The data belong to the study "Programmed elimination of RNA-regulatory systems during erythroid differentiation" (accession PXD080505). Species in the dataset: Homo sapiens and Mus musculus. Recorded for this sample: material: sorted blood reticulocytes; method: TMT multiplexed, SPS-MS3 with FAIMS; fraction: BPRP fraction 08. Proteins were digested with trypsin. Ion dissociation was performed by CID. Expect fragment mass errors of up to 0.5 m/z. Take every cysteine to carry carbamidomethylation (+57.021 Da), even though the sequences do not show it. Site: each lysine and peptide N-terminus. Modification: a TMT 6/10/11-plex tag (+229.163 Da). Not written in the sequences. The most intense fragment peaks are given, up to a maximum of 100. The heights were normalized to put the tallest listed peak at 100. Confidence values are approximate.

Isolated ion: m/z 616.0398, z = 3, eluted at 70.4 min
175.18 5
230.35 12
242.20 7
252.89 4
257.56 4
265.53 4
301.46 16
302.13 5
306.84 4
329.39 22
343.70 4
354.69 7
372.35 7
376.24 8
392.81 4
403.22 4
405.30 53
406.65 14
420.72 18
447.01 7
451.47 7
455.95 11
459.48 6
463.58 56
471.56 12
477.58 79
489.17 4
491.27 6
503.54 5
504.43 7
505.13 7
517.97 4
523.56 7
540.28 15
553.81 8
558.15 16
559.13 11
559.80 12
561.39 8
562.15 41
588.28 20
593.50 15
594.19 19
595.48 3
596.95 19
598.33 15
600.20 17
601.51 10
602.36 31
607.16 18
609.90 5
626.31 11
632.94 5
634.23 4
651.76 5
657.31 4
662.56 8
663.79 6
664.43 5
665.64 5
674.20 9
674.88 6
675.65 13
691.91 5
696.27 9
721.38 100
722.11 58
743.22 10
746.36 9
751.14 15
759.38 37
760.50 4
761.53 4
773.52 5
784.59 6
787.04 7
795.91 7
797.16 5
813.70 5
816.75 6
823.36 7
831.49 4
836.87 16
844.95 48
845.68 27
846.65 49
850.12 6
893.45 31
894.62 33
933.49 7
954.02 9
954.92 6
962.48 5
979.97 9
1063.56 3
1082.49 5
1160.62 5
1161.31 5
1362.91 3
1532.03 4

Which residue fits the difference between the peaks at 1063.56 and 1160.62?
The match is proline (P): gap 97.06, residue mass 97.05.

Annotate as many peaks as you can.
y1 +R = 175.18, y3 +MV = 405.30, y7 = 893.45, y9 +GL = 1063.56, y10 +P = 1160.62, y11^2 +K = 759.38, b1 +V = 329.39, b4^2 +KPG = 420.72, b5^2 +L = 477.58, b9^2 = 721.38, b10^2 +M = 787.04, b11^2 +V = 836.87

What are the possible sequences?
VKPGLPYLDMVR
Confidence: 0.99

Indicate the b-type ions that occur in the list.
b1, b4, b5, b9, b10 and b11.

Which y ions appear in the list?
y1, y3, y7, y9, y10 and y11.